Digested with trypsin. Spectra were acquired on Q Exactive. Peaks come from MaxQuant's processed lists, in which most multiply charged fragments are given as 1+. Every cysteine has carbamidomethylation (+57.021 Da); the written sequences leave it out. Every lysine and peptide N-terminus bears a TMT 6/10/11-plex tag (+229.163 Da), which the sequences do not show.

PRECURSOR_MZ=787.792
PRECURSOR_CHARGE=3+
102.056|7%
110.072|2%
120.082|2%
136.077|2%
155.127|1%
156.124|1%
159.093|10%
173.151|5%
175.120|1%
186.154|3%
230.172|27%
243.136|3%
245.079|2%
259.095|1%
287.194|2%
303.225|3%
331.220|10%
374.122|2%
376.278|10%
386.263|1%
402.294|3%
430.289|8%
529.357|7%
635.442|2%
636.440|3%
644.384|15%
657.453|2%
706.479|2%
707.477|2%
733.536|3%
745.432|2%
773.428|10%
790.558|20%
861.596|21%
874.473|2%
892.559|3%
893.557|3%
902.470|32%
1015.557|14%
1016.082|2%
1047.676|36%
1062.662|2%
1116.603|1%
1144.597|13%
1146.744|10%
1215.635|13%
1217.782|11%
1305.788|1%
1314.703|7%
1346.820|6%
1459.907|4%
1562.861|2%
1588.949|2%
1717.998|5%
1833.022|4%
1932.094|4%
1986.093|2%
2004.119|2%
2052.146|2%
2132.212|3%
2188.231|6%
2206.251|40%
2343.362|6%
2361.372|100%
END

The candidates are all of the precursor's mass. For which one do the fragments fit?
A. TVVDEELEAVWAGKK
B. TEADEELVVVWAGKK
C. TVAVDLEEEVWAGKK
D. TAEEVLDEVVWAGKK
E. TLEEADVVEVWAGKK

Answer: A (TVVDEELEAVWAGKK). Matched b and y ions by option: 25 for A, 11 for B, 13 for C, 12 for D and 13 for E.

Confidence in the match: very strong
What each peak is: {"102.056": "E immonium", "159.093": "W immonium", "230.172": "tag ion", "243.136": "int. EL", "245.079": "int. DE", "259.095": "int. EE", "303.225": "a1+", "331.220": "b1+", "374.122": "int. DEE", "376.278": "y1+", "402.294": "a2+", "430.289": "b2+", "529.357": "b3+", "644.384": "b4+", "733.536": "y2+", "745.432": "a5+", "773.428": "b5+", "790.558": "y3+", "861.596": "y4+", "874.473": "a6+", "902.470": "b6+", "1015.557": "b7+", "1016.082": "y14++", "1047.676": "y5+", "1116.603": "a8+", "1144.597": "b8+", "1146.744": "y6+", "1215.635": "b9+", "1217.782": "y7+", "1314.703": "b10+", "1346.820": "y8+", "1459.907": "y9+", "1588.949": "y10+", "1717.998": "y11+", "1833.022": "y12+", "1932.094": "y13+", "1986.093": "b14+", "2361.372": "precursor+"}